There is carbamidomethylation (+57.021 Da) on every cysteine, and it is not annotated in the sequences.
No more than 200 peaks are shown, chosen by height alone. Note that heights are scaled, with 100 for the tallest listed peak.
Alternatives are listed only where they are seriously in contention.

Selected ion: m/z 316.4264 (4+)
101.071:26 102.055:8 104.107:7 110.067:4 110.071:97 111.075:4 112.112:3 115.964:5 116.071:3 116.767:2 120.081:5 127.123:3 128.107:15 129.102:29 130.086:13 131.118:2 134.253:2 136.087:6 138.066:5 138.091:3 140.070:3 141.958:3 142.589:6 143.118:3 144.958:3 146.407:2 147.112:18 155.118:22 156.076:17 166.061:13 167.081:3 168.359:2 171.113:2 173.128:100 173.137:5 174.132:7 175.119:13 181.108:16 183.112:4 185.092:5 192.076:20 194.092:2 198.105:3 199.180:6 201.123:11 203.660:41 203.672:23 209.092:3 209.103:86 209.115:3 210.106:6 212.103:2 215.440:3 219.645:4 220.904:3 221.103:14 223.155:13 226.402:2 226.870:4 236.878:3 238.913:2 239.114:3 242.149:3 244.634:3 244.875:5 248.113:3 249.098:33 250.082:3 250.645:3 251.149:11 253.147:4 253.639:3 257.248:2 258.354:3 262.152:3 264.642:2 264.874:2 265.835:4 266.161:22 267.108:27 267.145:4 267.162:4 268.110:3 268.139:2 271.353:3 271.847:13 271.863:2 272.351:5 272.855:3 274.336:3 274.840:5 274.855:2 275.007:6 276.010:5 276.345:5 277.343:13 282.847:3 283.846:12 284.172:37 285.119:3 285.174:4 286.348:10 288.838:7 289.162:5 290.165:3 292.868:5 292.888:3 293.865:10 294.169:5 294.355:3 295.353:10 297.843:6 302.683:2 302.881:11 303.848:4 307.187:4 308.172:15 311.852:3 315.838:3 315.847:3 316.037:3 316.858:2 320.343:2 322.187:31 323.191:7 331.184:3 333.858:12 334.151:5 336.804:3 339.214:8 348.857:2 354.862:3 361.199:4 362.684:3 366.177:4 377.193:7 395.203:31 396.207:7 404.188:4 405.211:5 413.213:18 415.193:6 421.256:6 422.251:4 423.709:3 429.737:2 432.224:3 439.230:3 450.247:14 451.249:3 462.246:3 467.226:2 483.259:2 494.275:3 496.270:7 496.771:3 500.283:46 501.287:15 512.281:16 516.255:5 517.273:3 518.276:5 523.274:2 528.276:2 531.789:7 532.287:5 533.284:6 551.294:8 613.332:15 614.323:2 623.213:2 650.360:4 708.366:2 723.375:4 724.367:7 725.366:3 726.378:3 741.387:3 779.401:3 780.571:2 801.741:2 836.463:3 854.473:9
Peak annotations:
147.112: y1
284.172: y2
142.589: y2++
413.213: y3
512.281: y4
613.332: y5
741.387: y6
854.473: y7
496.270: y8++
331.184: y8+++
531.789: y9++
354.862: y9+++
201.123: b2
650.360: b6
129.102: y1-H2O
130.086: y1-NH3
266.161: y2-H2O
267.145: y2-NH3
395.203: y3-H2O
494.275: y4-H2O
723.375: y6-H2O
724.367: y6-NH3
362.684: y6-NH3++
836.463: y7-H2O
523.274: y9-NH3++
183.112: b2-H2O
173.128: a2
308.172: internal VAH
322.187: internal AHI
366.177: internal VQ[+0.9840]H
421.256: internal VAHI
450.247: internal AHIQ
467.226: internal TVQ[+0.9840]H
101.071: immonium Q
110.071: immonium H
111.075: immonium H M+1
174.132: a2 M+1
267.162: y2-H2O M+1
285.174: y2 M+1
323.191: internal AHI M+1
396.207: y3-H2O M+1
451.249: internal AHIQ M+1
496.771: y8++ M+1
532.287: y9++ M+1
725.366: y6-NH3 M+1
Leading candidate: TVAHIQTVQ[+0.9840]HK
P(correct): 99%
Modified residues: deamidation on Q9; Precursor mass error: -1.1 ppm; Share of listed intensity explained: 40%; Bonds covered: 9 of 10; Source protein: Long-chain specific acyl-CoA dehydrogenase, mitochondrial (Acadl, P51174); Protein positions: 323-333; Residues the ladder does not order: T1-V2

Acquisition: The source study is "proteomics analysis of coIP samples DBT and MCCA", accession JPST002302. Material from Mus musculus was analysed. The protease used was trypsin. Data were collected with HCD fragmentation on Q Exactive.